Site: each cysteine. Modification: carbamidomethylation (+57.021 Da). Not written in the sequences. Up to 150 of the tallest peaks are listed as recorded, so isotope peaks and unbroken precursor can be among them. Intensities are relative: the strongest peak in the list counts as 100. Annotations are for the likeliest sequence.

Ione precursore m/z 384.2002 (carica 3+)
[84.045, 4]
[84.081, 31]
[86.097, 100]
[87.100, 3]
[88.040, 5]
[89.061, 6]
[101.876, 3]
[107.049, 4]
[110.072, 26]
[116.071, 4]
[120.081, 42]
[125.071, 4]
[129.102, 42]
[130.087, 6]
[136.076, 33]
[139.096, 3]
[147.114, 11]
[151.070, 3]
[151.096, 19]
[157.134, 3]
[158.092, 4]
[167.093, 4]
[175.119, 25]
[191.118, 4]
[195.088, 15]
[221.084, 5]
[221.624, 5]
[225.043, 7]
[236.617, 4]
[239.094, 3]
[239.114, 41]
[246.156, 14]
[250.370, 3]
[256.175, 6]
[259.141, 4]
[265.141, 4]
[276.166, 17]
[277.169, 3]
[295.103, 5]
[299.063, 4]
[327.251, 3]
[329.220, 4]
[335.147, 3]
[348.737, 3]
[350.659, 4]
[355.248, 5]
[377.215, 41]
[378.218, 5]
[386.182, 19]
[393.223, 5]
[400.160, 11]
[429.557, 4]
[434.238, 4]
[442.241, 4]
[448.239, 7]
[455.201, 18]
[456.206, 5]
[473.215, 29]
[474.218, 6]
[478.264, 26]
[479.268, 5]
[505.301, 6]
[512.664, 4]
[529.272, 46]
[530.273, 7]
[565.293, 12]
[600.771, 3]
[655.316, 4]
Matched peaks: y1 +R 175.119, y2 +T 276.166, y3 +T 377.215, y4 +T 478.264, y5 +S 565.293, b2 +TH 239.114, b3 +F 386.182, b4 +S 473.215, y1-NH3 158.092, y2-NH3 259.141, b4-H2O 455.201, b6-H2O 655.316, imm(L/I) 86.097, imm(H) 110.072, imm(F) 120.081, imm(L/I) isotope 87.100, y2 isotope 277.169, y3 isotope 378.218, b4-H2O isotope 456.206, b4 isotope 474.218, y4 isotope 479.268
Best candidate: THFSLSTTTR
Conf.: firm
Alternatives: n/a
Mods: none | Chemical formula: C49H79N15O17 | Bond coverage: 8 of 9 | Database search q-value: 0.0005 | Source protein: Guanylate kinase (gmk, P56103) | Residues: 32-41 | Taxon: Helicobacter pylori | Observed mass: 1149.579 Da | Residues the ladder does not order: T1-H2

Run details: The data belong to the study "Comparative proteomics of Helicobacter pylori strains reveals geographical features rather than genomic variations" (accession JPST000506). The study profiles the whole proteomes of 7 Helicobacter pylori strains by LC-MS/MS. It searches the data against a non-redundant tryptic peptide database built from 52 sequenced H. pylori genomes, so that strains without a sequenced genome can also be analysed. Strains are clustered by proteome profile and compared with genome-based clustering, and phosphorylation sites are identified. Sample details: organism: Helicobacter pylori. enzyme=trypsin.